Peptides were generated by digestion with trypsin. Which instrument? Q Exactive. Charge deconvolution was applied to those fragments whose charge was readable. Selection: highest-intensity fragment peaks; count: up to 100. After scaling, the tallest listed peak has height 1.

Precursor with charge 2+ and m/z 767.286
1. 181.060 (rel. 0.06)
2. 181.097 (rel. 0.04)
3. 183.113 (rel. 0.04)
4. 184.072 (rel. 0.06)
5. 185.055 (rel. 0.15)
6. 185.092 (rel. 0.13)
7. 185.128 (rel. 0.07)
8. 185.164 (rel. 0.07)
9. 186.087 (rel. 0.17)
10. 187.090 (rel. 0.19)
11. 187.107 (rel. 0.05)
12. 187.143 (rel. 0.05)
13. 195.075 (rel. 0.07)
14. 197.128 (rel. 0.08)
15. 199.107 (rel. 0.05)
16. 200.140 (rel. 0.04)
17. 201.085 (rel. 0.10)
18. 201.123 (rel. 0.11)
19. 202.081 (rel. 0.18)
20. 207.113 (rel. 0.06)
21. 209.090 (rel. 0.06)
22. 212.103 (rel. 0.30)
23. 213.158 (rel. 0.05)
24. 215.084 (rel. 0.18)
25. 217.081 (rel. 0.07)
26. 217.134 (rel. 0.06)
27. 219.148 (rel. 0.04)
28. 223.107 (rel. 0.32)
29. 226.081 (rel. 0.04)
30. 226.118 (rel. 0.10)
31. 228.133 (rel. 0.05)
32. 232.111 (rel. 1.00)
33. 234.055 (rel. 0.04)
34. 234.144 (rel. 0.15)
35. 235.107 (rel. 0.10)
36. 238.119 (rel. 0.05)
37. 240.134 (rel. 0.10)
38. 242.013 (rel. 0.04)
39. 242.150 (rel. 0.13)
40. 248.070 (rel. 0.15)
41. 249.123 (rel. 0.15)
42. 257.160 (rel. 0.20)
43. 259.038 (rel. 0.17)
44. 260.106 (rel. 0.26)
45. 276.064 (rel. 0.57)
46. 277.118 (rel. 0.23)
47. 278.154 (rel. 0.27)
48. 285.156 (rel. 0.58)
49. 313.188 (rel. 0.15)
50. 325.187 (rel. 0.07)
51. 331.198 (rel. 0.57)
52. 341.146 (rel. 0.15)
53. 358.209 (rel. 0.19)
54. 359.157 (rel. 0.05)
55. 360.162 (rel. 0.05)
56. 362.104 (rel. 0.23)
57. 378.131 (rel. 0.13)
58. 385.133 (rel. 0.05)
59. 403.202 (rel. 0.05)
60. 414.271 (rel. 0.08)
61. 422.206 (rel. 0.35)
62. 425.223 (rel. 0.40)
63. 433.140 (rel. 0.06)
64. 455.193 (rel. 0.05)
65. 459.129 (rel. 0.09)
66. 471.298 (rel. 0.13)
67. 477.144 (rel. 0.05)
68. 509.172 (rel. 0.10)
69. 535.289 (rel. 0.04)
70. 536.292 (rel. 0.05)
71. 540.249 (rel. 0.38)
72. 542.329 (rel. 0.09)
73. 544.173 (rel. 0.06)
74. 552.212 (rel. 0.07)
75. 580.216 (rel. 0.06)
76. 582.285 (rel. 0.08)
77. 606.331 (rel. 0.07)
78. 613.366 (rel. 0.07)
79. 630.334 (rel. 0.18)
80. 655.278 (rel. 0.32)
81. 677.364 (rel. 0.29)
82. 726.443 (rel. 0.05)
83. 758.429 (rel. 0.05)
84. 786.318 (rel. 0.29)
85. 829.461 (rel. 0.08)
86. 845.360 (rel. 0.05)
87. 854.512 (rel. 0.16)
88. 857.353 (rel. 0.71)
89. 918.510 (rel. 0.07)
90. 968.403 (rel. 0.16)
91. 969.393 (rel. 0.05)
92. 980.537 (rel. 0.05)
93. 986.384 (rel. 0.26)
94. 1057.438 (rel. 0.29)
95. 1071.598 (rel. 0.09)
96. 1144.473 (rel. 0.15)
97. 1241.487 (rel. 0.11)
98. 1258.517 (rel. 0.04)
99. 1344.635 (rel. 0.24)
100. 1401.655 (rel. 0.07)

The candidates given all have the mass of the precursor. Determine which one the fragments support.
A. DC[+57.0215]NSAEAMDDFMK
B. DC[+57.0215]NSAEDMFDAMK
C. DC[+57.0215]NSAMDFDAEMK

The answer is A, DC[+57.0215]NSAEAMDDFMK. Ion matches (b and y): 12 for A, 8 for B and 7 for C.

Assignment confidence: almost certain
Explained peaks: 857.353 -> y7; 276.064 -> b2; 425.223 -> y3; 540.249 -> y4; 655.278 -> y5; 786.318 -> y6; 1057.438 -> y9; 278.154 -> y2; 986.384 -> y8; 362.104 -> MDD internal; 1144.473 -> y10; 248.070 -> a2; 378.131 -> DDF internal; 1241.487 -> y11-NH3; 509.172 -> MDDF internal; 459.129 -> b4-H2O; 433.140 -> AMDD internal; 359.157 -> SAEA internal; 477.144 -> b4; 1258.517 -> y11